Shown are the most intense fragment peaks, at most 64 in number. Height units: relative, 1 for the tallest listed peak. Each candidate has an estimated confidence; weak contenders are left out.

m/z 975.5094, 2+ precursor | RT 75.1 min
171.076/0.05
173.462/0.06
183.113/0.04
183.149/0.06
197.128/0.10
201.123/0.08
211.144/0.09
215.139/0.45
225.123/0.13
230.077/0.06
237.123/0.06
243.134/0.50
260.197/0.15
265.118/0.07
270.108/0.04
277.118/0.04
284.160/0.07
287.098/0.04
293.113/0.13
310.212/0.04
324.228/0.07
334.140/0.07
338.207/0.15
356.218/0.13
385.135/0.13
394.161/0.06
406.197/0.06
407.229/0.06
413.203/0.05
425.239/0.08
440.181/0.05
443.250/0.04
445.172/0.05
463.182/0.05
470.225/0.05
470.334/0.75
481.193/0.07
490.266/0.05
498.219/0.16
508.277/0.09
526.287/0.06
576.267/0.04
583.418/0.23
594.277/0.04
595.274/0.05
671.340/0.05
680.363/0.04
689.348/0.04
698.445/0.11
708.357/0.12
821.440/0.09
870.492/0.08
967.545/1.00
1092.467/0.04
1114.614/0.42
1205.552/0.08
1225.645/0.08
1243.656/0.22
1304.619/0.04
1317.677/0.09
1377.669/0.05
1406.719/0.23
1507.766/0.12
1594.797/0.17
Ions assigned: internal LS-H2O at 183.113 | internal IP-CO at 183.149 | internal LS at 201.123 | internal IP at 211.144 | a2 at 215.139 | b2-H2O at 225.123 | internal TY-CO at 237.123 | b2 at 243.134 | y2 at 260.197 | internal TY at 265.118 | internal PGD at 270.108 | internal EF at 277.118 | internal YE at 293.113 | internal IPI at 324.228 | b3-H2O at 338.207 | b3 at 356.218 | internal PGDD at 385.135 | internal TYE at 394.161 | b4-H2O at 425.239 | internal YEF at 440.181 | b4 at 443.250 | y4 at 470.334 | internal STYE at 481.193 | internal PGDDI at 498.219 | b5-H2O at 526.287 | y5 at 583.418 | internal PGDDIP at 595.274 | b6-H2O at 689.348 | y6 at 698.445 | y8 at 870.492 | y9 at 967.545 | y10 at 1114.614 | y11-H2O at 1225.645 | y11 at 1243.656 | y12 at 1406.719 | y13 at 1507.766 | y14 at 1594.797
What it could be: {"ELLSTYEFPGDDIPIIK": "99%"}
Elemental formula: C91H140N18O29; Calculated monoisotopic mass: 1949.0034 Da; Share of listed intensity explained: 80%; Bonds covered: 12 of 16; Stretches of unproven order: E1-L2, G10-D11, P14-I15, I16-K17
Likely co-fragmented peptide: NDGVDFVLEC[Carbamidomethyl]TGFYTSK/2 at m/z 976.44, with b2 at 230.077 | b3 at 287.098 | y9 at 1092.467 | y10 at 1205.552 | y11 at 1304.619

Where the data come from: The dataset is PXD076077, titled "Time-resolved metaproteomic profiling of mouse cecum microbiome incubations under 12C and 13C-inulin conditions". Digest: trypsin. Acquisition details: instrument Orbitrap Fusion, fragmentation HCD.